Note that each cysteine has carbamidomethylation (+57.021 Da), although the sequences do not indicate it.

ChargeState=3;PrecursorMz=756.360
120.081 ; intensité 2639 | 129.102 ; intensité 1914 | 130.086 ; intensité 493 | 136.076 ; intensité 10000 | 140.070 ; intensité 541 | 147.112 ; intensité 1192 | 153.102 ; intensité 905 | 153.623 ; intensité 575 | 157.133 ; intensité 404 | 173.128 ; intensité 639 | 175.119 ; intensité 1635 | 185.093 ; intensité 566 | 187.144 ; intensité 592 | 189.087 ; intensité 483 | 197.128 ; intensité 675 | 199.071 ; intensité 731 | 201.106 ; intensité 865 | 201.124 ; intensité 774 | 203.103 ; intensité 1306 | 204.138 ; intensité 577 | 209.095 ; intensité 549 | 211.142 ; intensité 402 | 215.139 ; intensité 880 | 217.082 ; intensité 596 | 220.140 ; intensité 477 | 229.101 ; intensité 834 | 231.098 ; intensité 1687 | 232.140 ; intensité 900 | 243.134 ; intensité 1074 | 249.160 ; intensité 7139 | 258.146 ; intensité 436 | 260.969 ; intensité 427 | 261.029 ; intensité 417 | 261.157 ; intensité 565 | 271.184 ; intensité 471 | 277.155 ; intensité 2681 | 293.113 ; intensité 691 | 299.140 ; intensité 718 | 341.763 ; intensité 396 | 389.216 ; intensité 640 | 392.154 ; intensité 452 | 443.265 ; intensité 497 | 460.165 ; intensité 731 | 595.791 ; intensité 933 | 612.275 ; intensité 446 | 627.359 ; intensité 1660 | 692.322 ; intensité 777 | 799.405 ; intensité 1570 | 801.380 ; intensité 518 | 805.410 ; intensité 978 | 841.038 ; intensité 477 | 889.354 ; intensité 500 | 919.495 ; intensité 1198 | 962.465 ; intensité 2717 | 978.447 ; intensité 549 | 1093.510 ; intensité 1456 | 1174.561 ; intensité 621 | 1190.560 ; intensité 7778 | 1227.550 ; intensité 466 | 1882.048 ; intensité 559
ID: YILESEENVPMYGDTTIHR, probability 90%
PTMs: none
Elemental formula: C99H151N25O34S
Calculated monoisotopic mass: 2266.0576 Da
Residues whose order the peaks leave open: Y1-I2, L3-N8, G13-D14, T15-H18
Fragment ions: 136.076 Y immonium; 175.119 y1+; 185.093 int TT-H2O; 187.144 int TI-CO; 189.087 int ES-CO; 197.128 int VP; 199.071 int ES-H2O; 201.106 int PM-CO; 203.103 int TT; 215.139 int TI; 217.082 int ES; 229.101 int PM; 243.134 int LE; 249.160 a2+; 277.155 b2+; 460.165 int SEEN; 595.791 y10++; 627.359 y5+; 799.405 y7+; 962.465 y8+; 978.447 b8+; 1093.510 y9+; 1174.561 b10+; 1190.560 y10+

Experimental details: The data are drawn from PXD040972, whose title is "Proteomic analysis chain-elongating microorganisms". The sample: organism: Clostridium kluyveri-dominated enrichment culture; material: cell pellet; medium: mineral medium. Proteins were proteolysed with trypsin. Which instrument and fragmentation? Q Exactive and HCD.